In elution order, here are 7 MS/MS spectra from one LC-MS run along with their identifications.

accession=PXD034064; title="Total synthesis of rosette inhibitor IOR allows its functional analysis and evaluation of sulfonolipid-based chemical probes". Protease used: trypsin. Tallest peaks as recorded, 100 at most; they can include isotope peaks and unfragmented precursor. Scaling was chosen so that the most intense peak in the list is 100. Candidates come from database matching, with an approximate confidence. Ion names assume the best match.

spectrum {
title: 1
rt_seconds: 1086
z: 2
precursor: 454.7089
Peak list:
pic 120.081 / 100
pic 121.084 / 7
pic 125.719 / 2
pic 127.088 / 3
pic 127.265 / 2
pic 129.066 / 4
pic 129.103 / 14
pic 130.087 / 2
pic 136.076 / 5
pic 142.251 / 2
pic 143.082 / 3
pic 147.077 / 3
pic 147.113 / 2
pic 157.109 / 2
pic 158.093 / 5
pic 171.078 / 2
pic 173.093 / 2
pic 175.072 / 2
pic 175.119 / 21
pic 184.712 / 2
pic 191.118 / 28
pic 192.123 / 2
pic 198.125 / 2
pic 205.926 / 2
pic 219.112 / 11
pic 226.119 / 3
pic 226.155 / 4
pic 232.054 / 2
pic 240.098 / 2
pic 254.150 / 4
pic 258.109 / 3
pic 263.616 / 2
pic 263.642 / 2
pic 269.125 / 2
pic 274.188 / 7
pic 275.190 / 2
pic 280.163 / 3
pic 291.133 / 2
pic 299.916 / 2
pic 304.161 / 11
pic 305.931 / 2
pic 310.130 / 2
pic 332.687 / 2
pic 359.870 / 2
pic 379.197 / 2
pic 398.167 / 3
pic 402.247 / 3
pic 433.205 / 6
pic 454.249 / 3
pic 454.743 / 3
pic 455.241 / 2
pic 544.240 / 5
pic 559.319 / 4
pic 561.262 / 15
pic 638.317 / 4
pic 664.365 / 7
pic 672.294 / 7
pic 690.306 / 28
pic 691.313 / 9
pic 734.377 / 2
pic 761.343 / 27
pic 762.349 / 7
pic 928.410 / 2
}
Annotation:
175.119: y1
304.161: y2
433.205: y3
561.262: y4
690.306: y5
761.343: y6
219.112: b2
157.109: y1-H2O
158.093: y1-NH3
544.240: y4-NH3
672.294: y5-H2O
191.118: a2
240.098: internal EQ-H2O
258.109: internal EQ
120.081: imm F
121.084: imm F isotope
192.123: a2 isotope
691.313: y5 isotope
762.349: y6 isotope
Peptide candidates: {"FAEQEER": "high, 99%"}
Calculated mass: 907.4036 Da
Precursor mass error: -0.3 ppm
Protein's organism: Salpingoeca rosetta

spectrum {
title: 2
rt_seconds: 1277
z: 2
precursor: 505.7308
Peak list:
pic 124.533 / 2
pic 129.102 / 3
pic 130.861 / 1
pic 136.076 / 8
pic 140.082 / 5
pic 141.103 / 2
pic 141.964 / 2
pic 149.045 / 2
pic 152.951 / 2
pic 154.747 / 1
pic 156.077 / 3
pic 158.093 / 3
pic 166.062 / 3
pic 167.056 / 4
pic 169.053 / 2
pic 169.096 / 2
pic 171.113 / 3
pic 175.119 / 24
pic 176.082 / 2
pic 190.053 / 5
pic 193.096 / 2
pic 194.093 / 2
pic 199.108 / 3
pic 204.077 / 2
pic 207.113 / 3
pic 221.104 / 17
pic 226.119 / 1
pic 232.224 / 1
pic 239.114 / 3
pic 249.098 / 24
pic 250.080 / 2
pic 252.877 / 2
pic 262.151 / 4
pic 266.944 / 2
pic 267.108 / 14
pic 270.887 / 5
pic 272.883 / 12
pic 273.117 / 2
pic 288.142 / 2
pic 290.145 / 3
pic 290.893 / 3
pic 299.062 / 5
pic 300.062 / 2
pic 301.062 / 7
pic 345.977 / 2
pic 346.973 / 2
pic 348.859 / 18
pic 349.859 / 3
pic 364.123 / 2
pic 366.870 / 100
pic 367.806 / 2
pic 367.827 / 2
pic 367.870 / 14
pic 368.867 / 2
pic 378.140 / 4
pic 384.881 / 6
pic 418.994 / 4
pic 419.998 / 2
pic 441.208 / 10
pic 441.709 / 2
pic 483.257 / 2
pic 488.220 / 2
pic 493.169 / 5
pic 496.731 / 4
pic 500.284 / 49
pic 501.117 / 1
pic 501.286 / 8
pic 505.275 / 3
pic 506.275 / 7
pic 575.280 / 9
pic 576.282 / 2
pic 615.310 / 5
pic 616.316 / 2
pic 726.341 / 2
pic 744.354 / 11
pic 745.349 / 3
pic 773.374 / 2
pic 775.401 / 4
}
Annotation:
175.119: y1
290.145: y2
500.284: y4
615.310: y5
744.354: y6
441.208: y7(2+)
267.108: b2
158.093: y1-NH3
273.117: y2-NH3
483.257: y4-NH3
726.341: y6-H2O
249.098: b2-H2O
378.140: b3-H2O
493.169: b4-H2O
239.114: a2
441.709: y7(2+) isotope
501.286: y4 isotope
616.316: y5 isotope
Peptide candidates: {"EHEDPLDR": "high, 99%"}
Calculated mass: 1009.4465 Da
Precursor mass error: +0.6 ppm

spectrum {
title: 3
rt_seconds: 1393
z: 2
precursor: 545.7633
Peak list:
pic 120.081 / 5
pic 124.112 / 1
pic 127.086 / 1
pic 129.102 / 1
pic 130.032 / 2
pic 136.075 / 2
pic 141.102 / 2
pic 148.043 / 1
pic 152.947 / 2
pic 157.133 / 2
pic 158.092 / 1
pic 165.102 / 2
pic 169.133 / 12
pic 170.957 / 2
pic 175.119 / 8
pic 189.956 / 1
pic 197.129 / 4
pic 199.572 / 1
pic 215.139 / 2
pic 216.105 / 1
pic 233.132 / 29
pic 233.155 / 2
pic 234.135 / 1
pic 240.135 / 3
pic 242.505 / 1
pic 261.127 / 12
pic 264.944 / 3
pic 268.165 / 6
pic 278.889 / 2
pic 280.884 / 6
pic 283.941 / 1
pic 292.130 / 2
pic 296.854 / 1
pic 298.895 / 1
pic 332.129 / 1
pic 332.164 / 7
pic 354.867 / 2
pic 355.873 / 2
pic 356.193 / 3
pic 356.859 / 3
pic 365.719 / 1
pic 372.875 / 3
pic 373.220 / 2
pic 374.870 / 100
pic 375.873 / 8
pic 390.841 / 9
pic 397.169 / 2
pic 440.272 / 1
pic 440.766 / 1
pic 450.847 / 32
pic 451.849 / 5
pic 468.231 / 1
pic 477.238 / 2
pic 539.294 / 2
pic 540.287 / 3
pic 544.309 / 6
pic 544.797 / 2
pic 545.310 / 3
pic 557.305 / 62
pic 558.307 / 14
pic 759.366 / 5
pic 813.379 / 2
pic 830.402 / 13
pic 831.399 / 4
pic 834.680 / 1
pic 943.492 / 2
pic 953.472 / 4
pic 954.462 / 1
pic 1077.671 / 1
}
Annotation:
175.119: y1
373.220: y3
557.305: y5
759.366: y7
830.402: y8
943.492: y9
261.127: b2
332.164: b3
158.092: y1-NH3
356.193: y3-NH3
539.294: y5-H2O
813.379: y8-NH3
197.129: b2-CH4SO
268.165: b3-CH4SO
233.132: a2
397.169: internal DPSP
234.135: a2 isotope
558.307: y5 isotope
831.399: y8 isotope
Peptide candidates: {"M(+15.99)LASDPSPTR": "high, 99%"}
Calculated mass: 1089.5125 Da
Precursor mass error: -0.4 ppm
Protein's organism: Salpingoeca rosetta

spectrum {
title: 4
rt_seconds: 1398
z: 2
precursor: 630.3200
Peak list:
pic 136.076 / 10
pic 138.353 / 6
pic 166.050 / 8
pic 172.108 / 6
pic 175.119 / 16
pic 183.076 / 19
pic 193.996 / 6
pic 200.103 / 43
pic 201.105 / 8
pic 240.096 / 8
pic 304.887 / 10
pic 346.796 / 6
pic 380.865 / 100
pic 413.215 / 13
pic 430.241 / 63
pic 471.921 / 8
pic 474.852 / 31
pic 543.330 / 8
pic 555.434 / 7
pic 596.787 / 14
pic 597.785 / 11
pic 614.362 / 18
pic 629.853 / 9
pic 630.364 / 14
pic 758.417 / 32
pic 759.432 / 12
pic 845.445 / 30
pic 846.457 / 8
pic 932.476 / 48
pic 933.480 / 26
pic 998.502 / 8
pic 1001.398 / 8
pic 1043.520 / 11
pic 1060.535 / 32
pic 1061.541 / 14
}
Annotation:
175.119: y1
430.241: y4
543.330: y5
614.362: y6
758.417: y8
845.445: y9
932.476: y10
1060.535: y11
200.103: b2
413.215: y4-NH3
1043.520: y11-NH3
183.076: b2-NH3
172.108: a2
201.105: b2 isotope
933.480: y10 isotope
1061.541: y11 isotope
Peptide candidates: {"AQQSSGSALPSAR": "high, 99%"}
Calculated mass: 1258.6266 Da
Precursor mass error: -0.9 ppm
Protein's organism: Salpingoeca rosetta

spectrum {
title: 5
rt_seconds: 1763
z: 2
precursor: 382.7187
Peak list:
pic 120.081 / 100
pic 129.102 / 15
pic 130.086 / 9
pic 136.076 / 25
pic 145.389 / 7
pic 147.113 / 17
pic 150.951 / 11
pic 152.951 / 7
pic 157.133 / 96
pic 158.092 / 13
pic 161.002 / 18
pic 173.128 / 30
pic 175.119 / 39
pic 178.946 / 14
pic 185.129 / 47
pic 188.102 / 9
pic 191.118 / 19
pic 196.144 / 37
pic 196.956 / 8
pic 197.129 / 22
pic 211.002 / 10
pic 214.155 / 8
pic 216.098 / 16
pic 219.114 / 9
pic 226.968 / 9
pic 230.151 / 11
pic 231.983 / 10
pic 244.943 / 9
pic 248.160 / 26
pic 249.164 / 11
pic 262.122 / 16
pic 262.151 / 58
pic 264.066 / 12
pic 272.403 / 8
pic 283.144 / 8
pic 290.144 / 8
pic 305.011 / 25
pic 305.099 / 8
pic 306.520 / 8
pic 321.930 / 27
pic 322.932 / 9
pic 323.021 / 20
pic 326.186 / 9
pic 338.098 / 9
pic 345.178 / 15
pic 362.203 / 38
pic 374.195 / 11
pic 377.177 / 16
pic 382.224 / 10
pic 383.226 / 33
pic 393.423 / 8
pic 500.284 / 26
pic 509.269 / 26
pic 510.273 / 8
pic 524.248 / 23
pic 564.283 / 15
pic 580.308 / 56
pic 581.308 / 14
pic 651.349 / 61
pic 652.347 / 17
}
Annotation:
147.113: y1
248.160: y2
362.203: y3
509.269: y4
580.308: y5
651.349: y6
185.129: b2
129.102: y1-H2O
130.086: y1-NH3
230.151: y2-H2O
345.178: y3-NH3
157.133: a2
188.102: internal NT-CO
191.118: internal AF-CO
216.098: internal NT
219.114: internal AF
120.081: imm F
249.164: y2 isotope
510.273: y4 isotope
581.308: y5 isotope
652.347: y6 isotope
Peptide candidates: {"LAAFNTK": "high, 99%"}
Calculated mass: 763.4228 Da
Precursor mass error: +0.0 ppm
Protein's organism: Salpingoeca rosetta

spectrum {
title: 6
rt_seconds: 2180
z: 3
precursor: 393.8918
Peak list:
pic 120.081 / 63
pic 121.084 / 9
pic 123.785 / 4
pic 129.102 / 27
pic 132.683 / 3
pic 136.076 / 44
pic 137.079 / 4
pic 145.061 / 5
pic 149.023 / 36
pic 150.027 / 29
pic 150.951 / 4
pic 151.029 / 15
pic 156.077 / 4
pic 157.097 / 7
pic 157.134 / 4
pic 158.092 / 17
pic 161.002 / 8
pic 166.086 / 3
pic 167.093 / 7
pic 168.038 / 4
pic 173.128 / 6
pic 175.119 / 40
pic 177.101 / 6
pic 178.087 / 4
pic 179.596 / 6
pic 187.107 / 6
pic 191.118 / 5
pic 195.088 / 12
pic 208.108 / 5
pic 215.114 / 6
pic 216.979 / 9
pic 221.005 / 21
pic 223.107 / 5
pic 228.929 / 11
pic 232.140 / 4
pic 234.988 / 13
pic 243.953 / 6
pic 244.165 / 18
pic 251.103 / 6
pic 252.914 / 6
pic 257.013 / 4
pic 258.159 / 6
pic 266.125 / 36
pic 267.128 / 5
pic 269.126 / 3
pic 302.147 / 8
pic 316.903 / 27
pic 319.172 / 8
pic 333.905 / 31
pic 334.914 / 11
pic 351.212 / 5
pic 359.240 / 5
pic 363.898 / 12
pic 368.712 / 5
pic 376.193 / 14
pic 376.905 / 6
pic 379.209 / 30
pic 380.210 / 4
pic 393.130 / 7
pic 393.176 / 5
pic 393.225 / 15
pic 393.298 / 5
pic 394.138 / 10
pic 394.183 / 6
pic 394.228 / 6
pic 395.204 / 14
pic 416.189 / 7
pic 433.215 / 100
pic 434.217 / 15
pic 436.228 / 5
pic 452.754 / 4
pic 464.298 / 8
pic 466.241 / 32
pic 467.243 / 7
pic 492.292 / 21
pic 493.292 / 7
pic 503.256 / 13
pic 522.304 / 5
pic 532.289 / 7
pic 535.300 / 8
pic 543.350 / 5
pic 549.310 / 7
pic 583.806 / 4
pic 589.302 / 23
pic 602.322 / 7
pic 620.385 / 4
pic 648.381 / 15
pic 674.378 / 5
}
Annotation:
175.119: y1
232.140: y2
319.172: y3
376.193: y4
433.215: y5
589.302: y7
195.088: b2
266.125: b3
379.209: b4
492.292: b5
648.381: b7
158.092: y1-NH3
215.114: y2-NH3
302.147: y3-NH3
179.596: y4-H2O(2+)
416.189: y5-NH3
208.108: y5-H2O(2+)
167.093: a2
351.212: a4
464.298: a5
620.385: a7
267.128: b3 isotope
380.210: b4 isotope
434.217: y5 isotope
493.292: b5 isotope
Peptide candidates: {"GHALLVGVGGSGR": "high, 99%"}
Calculated mass: 1178.6520 Da
Precursor mass error: +1.3 ppm

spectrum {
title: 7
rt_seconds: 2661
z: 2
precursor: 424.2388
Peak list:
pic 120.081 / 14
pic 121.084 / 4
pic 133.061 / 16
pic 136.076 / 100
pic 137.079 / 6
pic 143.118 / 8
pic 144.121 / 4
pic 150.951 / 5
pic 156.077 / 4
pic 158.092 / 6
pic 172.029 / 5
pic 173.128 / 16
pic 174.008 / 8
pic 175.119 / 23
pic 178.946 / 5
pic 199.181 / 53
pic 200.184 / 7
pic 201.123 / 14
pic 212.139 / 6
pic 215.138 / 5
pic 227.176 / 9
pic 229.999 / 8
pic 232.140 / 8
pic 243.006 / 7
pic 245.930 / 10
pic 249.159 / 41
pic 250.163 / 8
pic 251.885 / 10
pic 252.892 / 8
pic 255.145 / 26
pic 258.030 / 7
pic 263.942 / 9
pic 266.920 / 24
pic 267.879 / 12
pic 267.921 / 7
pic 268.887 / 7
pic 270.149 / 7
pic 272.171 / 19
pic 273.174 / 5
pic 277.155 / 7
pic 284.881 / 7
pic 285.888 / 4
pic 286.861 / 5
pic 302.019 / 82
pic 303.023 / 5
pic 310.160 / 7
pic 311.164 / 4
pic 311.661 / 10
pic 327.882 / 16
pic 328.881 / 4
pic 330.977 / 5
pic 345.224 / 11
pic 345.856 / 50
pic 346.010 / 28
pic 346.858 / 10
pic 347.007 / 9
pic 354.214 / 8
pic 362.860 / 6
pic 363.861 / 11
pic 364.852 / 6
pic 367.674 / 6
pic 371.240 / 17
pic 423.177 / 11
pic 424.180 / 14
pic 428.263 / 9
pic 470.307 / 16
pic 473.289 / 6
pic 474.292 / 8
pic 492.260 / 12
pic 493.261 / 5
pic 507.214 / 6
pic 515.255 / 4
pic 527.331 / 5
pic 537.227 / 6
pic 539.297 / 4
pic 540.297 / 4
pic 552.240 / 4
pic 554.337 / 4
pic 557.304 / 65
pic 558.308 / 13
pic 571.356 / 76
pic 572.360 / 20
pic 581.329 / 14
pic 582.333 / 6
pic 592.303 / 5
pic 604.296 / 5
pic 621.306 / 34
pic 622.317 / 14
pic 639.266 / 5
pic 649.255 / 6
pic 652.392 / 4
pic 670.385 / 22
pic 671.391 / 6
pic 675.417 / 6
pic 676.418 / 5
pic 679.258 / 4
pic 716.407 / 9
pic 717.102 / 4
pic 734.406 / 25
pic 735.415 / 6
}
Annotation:
175.119: y1
232.140: y2
345.224: y3
492.260: y4
621.306: y5
227.176: b2
158.092: y1-NH3
428.263: y4-CH4SO
557.304: y5-CH4SO
670.385: y6-CH4SO
199.181: a2
200.184: a2 isotope
493.261: y4 isotope
558.308: y5-CH4SO isotope
671.391: y6-CH4SO isotope
Peptide candidates: {"LLEM(+15.99)LGR": "fairly high, 90%"}
Calculated mass: 846.4633 Da
Precursor mass error: -0.3 ppm
Protein's organism: Salpingoeca rosetta